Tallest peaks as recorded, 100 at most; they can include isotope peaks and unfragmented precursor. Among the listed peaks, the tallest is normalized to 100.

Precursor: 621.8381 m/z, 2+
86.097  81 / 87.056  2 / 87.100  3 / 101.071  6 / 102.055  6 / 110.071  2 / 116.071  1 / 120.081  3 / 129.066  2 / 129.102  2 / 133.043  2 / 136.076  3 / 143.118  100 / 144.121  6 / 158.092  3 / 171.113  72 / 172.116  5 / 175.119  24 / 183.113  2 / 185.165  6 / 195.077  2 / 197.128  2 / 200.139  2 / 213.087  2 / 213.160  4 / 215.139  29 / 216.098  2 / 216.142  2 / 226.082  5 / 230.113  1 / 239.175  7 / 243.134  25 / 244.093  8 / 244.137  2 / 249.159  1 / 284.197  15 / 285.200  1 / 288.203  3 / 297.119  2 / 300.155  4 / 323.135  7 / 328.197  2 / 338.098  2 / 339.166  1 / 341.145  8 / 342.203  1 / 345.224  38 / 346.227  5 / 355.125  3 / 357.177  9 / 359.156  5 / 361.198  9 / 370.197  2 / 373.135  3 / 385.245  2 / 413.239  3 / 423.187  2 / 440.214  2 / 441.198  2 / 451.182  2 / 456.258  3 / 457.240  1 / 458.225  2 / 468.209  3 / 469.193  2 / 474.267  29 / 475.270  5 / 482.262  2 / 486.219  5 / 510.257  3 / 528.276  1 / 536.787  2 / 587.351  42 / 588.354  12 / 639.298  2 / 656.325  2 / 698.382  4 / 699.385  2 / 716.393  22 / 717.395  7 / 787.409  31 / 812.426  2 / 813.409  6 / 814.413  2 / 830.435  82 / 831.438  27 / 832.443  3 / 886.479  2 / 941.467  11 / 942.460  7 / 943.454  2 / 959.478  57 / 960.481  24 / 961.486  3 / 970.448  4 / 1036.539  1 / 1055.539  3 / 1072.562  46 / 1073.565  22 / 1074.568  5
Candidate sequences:
1. AVLENELEGIR, probability 99%
Mods: none
Elemental formula: C53H91N15O19
Calculated monoisotopic mass: 1241.6616 Da
From protein: 2-amino-3-ketobutyrate coenzyme A ligase, mitochondrial (gcat, A0A8P4GJ67)
Protein positions: 37-47
Taxon: Dicentrarchus labrax
Observed mass: 1241.662 Da
Residues the ladder does not order: A1-V2
Peak assignments:
86.097,Imm-L/I
87.056,Imm-N
87.100,Imm-L/I+i
102.055,Imm-E
143.118,a2
144.121,a2+i
158.092,y1-NH3
171.113,b2
172.116,b2+i
175.119,y1
185.165,int. VL-CO
213.160,int. VL
215.139,int. LE-CO
216.098,int. EN-CO
216.142,int. LE-CO+i
226.082,int. EN-H2O
243.134,int. LE
244.093,int. EN
244.137,int. LE+i
284.197,b3
285.200,b3+i
288.203,y2
300.155,int. LEG
328.197,y3-NH3
339.166,int. LEN-H2O
342.203,int. VLE
345.224,y3
346.227,y3+i
355.125,int. ENE-H2O
357.177,int. LEN
373.135,int. ENE
385.245,a4
413.239,b4
456.258,y4-H2O
457.240,y4-NH3
474.267,y4
475.270,y4+i
486.219,int. LENE
510.257,b5-NH3
528.276,y9-NH3^2
536.787,y9^2
587.351,y5
588.354,y5+i
639.298,b6-NH3
656.325,b6
698.382,y6-H2O
699.385,y6-H2O+i
716.393,y6
717.395,y6+i
812.426,y7-H2O
813.409,y7-NH3
814.413,y7-NH3+i
830.435,y7
831.438,y7+i
832.443,y7+2i
941.467,y8-H2O
959.478,y8
960.481,y8+i
961.486,y8+2i
1055.539,y9-NH3
1072.562,y9
1073.565,y9+i
1074.568,y9+2i

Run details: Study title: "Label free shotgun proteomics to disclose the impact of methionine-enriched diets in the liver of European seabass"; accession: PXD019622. The sample analysed here came from Dicentrarchus labrax. Sample details: material: liver; time: 85 days of feeding. The peptides result from digestion with trypsin. The mass spectrometer used for acquisition was Q Exactive.